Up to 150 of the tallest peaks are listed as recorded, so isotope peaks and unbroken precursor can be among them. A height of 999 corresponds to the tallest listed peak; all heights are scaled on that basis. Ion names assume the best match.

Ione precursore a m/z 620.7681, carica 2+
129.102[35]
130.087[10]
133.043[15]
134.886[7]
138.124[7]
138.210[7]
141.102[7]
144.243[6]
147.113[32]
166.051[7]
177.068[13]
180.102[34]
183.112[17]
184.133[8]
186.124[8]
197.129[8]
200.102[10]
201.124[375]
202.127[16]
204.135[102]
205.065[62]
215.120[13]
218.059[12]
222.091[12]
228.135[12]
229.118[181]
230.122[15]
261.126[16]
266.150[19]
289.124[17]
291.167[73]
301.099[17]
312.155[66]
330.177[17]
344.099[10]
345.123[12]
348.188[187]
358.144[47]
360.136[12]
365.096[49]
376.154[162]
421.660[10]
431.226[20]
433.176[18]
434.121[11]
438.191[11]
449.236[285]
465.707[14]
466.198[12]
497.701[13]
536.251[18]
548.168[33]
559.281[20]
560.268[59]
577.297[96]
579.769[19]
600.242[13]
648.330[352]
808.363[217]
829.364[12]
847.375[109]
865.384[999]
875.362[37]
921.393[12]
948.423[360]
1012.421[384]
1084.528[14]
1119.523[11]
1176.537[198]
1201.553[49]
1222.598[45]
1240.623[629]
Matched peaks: 129.102 [y1-H2O], 130.087 [y1-NH3], 133.043 [Imm-C(cam)], 147.113 [y1], 177.068 [int M(+15.99)G-CO], 186.124 [y2-H2O], 200.102 [int AQ], 201.124 [a2], 202.127 [a2 iso1], 204.135 [y2], 205.065 [int M(+15.99)G], 218.059 [int GC(+57.02)], 229.118 [b2], 230.122 [b2 iso1], 261.126 [int LM(+15.99)], 291.167 [y3], 312.155 [b3-CH4SO], 330.177 [y4-H2O], 348.188 [y4], 358.144 [b3-H2O], 360.136 [int C(+57.02)AQ], 365.096 [int M(+15.99)GC(+57.02)], 376.154 [b3], 431.226 [y5-H2O], 433.176 [b4], 449.236 [y5], 559.281 [y6-H2O], 560.268 [y6-NH3], 577.297 [y6], 600.242 [b6-CH4SO], 648.330 [y7], 808.363 [y8], 847.375 [y9-H2O], 865.384 [y9], 948.423 [y10-CH4SO], 1012.421 [y10]
ID: DLM(+15.99)GC(+57.02)AQTGSGK 99%
Modified residues: oxidation on M3 and carbamidomethylation on C5
Bonds covered: 10 of 11
Measured neutral mass: 1239.522 Da

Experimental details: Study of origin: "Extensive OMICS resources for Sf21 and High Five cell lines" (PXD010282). Organisms in this study: Spodoptera frugiperda and Trichoplusia ni. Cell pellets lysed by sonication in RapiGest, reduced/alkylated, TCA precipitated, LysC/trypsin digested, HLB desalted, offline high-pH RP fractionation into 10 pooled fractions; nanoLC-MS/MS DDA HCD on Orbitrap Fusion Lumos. Protease for the digest: trypsin. Fragment peaks have been charge-reduced to 1+ wherever their charge could be determined.